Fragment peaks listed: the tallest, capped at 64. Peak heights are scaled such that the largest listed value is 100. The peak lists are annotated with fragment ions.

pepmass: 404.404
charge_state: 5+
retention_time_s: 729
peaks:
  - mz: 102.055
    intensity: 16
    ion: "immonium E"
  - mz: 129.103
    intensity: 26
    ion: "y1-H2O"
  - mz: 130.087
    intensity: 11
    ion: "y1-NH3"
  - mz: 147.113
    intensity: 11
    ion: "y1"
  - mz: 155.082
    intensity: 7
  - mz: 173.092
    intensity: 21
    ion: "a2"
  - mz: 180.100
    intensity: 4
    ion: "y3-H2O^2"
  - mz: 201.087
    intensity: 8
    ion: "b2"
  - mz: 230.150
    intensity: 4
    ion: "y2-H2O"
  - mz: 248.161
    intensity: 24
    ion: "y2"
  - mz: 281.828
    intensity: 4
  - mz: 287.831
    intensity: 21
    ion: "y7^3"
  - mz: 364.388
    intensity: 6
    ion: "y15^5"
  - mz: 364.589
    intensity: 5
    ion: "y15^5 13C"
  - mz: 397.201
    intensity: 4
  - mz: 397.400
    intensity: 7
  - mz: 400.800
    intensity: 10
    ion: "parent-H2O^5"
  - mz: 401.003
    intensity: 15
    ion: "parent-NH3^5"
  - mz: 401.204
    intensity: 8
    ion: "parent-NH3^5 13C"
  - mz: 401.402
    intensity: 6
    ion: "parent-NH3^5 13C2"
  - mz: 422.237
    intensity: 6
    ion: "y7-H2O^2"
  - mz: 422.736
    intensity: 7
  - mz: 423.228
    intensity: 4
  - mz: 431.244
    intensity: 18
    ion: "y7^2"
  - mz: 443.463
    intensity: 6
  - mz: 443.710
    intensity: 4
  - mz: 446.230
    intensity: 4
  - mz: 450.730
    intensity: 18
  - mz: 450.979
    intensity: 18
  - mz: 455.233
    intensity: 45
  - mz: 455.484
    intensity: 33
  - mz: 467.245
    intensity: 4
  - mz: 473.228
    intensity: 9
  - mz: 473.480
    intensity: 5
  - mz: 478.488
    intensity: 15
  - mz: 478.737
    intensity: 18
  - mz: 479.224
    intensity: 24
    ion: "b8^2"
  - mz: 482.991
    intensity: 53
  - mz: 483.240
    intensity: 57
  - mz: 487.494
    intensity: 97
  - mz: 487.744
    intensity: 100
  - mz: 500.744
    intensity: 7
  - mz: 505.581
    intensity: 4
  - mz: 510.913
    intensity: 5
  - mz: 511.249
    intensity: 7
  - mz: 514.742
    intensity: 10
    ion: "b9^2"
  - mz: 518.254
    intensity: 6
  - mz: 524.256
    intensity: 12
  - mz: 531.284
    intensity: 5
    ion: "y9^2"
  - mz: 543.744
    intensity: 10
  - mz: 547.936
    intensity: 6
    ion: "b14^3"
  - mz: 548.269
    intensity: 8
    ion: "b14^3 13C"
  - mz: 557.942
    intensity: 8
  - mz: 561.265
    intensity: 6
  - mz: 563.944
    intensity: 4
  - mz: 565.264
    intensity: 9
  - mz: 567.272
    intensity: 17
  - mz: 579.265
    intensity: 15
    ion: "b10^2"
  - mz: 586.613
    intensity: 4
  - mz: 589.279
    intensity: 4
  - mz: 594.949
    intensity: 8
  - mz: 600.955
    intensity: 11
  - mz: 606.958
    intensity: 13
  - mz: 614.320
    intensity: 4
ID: AEERDRAEAEAREKETK (confidence 0.90)
Elemental formula: C80H136N28O33 | Theoretical neutral mass: 2016.9825 Da | Intensity explained: 30% | Bonds covered: 7 of 16 | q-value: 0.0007 | Neutral mass: 2016.984 Da | Termini: one end was not made by the enzyme | Order not fixed by the main ion series: A1-E2, E3-E8, A11-K14

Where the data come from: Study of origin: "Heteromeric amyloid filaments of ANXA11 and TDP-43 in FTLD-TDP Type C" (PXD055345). Sample species: Homo sapiens. The sample: material: prefrontal cortex, sarkosyl-insoluble filament extract; clinical group: FTLD-TDP type C; extract: sarkosyl-insoluble, chymotrypsin digest; fraction: 1. The protease used was chymotrypsin. MS/MS on Q Exactive Plus, fragmentation by HCD.